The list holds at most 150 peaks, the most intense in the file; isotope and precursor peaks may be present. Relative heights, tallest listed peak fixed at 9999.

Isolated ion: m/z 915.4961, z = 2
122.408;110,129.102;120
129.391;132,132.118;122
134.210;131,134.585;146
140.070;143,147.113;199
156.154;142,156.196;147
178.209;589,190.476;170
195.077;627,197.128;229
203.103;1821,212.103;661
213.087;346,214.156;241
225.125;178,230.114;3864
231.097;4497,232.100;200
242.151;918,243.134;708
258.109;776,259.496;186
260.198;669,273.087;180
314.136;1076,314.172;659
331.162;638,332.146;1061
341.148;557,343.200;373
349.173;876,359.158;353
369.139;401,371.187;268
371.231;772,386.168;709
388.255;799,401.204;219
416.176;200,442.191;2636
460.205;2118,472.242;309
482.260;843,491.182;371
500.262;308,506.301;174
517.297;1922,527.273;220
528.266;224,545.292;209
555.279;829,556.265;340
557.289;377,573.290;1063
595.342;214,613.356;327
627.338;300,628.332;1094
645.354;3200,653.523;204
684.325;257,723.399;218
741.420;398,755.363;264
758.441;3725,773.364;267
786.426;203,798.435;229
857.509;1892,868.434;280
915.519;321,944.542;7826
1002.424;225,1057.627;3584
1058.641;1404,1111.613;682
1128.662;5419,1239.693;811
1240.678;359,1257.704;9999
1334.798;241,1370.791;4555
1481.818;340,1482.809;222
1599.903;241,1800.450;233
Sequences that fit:
1. TETQIEALSVIQEQLK - almost certain
Order not fixed by the main ion series: T1-E2
Interpreted peaks: 147.113 [y1 +K]; 260.198 [y2 +L]; 388.255 [y3 +Q]; 517.297 [y4 +E]; 645.354 [y5 +Q]; 758.441 [y6 +I]; 857.509 [y7 +V]; 944.542 [y8 +S]; 1057.627 [y9 +L]; 1128.662 [y10 +A]; 1257.704 [y11 +E]; 1370.791 [y12 +I]; 1599.903 [y14 +TQ]; 231.097 [b2 +TE]; 332.146 [b3 +T]; 460.205 [b4 +Q]; 573.290 [b5 +I]; 773.364 [b7 +EA]; 129.102 [y1-H2O]; 371.231 [y3-NH3]; 627.338 [y5-H2O]; 628.332 [y5-NH3]; 741.420 [y6-NH3]; 1239.693 [y11-H2O]; 1240.678 [y11-NH3]; 1481.818 [y13-NH3]; 213.087 [b2-H2O]; 314.136 [b3-H2O]; 442.191 [b4-H2O]; 555.279 [b5-H2O]; 556.265 [b5-NH3]; 684.325 [b6-H2O]; 755.363 [b7-H2O]; 868.434 [b8-H2O]; 203.103 [a2]; 545.292 [a5]; 212.103 [internal TQ-H2O]; 214.156 [internal QI-CO]; 225.125 [internal IE-H2O]; 230.114 [internal TQ]; 242.151 [internal QI]; 243.134 [internal IE]; 258.109 [internal QE]; 314.172 [internal IEA]; 341.148 [internal ETQ-H2O]; 343.200 [internal TQI]; 359.158 [internal ETQ]; 386.168 [internal QEQ]; 401.204 [internal EALS]; 472.242 [internal ETQI]; 232.100 [b2 isotope]; 1482.809 [y13-NH3 isotope]

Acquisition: Species listed for the study: Spodoptera frugiperda and Trichoplusia ni. The sample: strain: High Five; material: cells; extract: tryptic peptides, high pH reversed-phase prefractionated; method: MaxQuant Andromeda peak list, HCD FTMS. The digestion used trypsin. Fragment m/z values are singly charged equivalents where a charge could be assigned, and as recorded otherwise.